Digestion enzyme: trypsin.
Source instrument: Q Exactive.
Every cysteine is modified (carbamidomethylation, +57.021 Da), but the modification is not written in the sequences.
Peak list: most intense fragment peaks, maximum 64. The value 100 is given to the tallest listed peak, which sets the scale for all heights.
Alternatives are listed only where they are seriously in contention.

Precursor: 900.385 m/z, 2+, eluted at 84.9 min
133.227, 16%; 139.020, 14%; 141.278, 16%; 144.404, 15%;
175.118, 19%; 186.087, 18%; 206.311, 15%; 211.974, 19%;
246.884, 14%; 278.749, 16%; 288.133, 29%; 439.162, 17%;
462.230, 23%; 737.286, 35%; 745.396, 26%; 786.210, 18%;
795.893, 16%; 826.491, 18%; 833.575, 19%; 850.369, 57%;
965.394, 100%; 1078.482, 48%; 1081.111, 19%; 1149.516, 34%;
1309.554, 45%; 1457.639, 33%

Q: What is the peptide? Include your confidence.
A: GQGTFCAIDICDDATR
Match probability: 0.99

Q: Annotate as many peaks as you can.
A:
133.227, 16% unknown; 139.020, 14% unknown; 141.278, 16% unknown; 144.404, 15% unknown;
175.118, 19% y1; 186.087, 18% b2; 206.311, 15% unknown; 211.974, 19% unknown;
246.884, 14% unknown; 278.749, 16% unknown; 288.133, 29% unknown; 439.162, 17% unknown;
462.230, 23% y4; 737.286, 35% y6; 745.396, 26% unknown; 786.210, 18% unknown;
795.893, 16% unknown; 826.491, 18% unknown; 833.575, 19% unknown; 850.369, 57% y7;
965.394, 100% y8; 1078.482, 48% y9; 1081.111, 19% unknown; 1149.516, 34% y10;
1309.554, 45% y11; 1457.639, 33% unknown